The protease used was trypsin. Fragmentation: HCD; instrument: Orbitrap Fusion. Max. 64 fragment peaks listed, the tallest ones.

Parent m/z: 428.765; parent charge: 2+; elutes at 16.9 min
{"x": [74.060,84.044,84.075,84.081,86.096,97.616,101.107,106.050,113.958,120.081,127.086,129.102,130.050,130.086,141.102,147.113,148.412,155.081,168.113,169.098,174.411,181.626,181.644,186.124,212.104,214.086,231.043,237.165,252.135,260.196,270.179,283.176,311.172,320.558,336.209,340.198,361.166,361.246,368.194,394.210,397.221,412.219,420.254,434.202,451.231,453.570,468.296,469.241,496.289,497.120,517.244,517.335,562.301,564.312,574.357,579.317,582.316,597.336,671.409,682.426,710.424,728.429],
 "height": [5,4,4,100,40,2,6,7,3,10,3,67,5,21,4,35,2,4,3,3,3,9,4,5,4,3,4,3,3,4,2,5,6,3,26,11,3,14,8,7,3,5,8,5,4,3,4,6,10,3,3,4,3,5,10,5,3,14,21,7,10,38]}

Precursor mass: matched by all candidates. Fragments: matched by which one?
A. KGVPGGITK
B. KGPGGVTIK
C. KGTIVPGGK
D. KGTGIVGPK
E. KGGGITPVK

The answer is B. b and y ion matches: 8 for A, 15 for B, 6 for C, 6 for D and 6 for E.

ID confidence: very strong, 99%
Assigned peaks: 74.060 [immonium T] | 84.081 [immonium K-NH3] | 86.096 [immonium L/I] | 101.107 [a1] | 127.086 [internal GP-CO] | 129.102 [y1-H2O] | 130.086 [y1-NH3] | 147.113 [y1] | 155.081 [internal GP] | 168.113 [b2-H2O] | 169.098 [b2-NH3] | 186.124 [b2] | 212.104 [internal GPG] | 260.196 [y2] | 283.176 [b3] | 311.172 [internal PGGV] | 336.209 [y7 2+] | 340.198 [b4] | 361.246 [y3] | 397.221 [b5] | 412.219 [internal PGGVT] | 420.254 [precursor-NH3 2+] | 468.296 [a6] | 496.289 [b6] | 517.335 [y5] | 574.357 [y6] | 597.336 [b7] | 671.409 [y7] | 682.426 [a8] | 710.424 [b8] | 728.429 [y8]